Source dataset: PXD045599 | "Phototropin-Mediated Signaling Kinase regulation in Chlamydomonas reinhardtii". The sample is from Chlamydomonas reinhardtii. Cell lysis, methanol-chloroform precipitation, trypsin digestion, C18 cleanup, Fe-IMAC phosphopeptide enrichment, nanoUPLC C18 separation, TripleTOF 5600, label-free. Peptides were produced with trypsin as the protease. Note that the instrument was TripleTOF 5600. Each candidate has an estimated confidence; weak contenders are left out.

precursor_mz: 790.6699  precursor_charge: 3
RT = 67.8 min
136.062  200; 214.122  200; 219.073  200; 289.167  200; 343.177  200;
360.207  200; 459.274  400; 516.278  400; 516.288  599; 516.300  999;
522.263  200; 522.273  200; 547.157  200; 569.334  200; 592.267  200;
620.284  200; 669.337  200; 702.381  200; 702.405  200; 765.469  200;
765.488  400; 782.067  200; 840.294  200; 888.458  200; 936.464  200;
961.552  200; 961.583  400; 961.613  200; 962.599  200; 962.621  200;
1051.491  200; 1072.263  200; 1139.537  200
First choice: LT[+79.9663]GKHETSSMS[+79.9663]DFSWGVANR - 0.10 / LT[+79.9663]GKHETSS[+79.9663]MSDFSWGVANR - 0.10 / LTGKHETS[+79.9663]SMS[+79.9663]DFSWGVANR - 0.10 / LTGKHETS[+79.9663]S[+79.9663]MSDFSWGVANR - 0.10 / other - 0.60
Precursor neutral mass: 2368.988 Da
Peak assignments, assuming the first: y5 = 516.288, y4 = 459.274, y2 = 289.167, y3-NH3 = 343.177, y3 = 360.207, y6 = 702.381, y8 = 936.464, y9 = 1051.491